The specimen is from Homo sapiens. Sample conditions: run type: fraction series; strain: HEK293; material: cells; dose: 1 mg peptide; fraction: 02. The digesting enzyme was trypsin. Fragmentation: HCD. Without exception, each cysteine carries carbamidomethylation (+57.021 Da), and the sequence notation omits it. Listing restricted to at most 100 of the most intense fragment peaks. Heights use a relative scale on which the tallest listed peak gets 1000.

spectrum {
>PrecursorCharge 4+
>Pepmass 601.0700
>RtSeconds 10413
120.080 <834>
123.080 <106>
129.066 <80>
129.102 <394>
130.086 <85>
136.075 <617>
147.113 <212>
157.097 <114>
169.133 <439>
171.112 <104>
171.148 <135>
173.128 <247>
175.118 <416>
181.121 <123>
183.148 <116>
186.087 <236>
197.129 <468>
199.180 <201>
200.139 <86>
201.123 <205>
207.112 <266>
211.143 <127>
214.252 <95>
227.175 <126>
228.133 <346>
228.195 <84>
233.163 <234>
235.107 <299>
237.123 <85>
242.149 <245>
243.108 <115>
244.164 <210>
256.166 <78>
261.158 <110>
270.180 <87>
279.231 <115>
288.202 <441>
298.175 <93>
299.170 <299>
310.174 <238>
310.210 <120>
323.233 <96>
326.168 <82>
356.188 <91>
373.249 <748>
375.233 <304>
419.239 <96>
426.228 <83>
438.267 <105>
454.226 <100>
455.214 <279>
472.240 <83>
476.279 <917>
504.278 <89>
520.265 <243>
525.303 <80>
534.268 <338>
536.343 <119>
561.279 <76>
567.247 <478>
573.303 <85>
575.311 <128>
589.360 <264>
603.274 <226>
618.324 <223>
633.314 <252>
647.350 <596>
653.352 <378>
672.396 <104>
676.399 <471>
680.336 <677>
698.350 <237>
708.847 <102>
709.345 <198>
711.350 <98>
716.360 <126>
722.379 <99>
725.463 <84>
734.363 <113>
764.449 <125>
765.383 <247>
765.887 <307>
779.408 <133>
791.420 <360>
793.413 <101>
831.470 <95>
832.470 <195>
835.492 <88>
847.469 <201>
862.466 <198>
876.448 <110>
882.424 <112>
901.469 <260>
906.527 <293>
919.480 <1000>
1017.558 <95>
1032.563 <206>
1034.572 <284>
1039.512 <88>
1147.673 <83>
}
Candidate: QLTEMLPSILN[Deamidated]QLGADSLTSLR (45%) / QLTEMLPSILNQLGADSLTSLR via the M+1 peak (25%) / QLTEMLPSILNQ[Deamidated]LGADSLTSLR (25%)
Protein: Transcription factor BTF3 (BTF3, P20290)
Organism: Homo sapiens
Observed mass: 2400.251 Da
Peak annotations under the best match: 919.480: y9, 476.279: y4, 676.399: y6, 288.202: y2, 175.118: y1, 791.420: y7, 375.233: y3, 299.170: int(QLG), 455.214: b4-NH3, 589.360: y5, 901.469: y9-H2O, 242.149: b2, 698.350: b6-H2O, 603.274: b5, 1032.563: y10, 862.466: y8, 716.360: b6, 882.424: b8-H2O, 454.226: b4-H2O, 298.175: int(LPS), 472.240: b4, 326.168: b3-NH3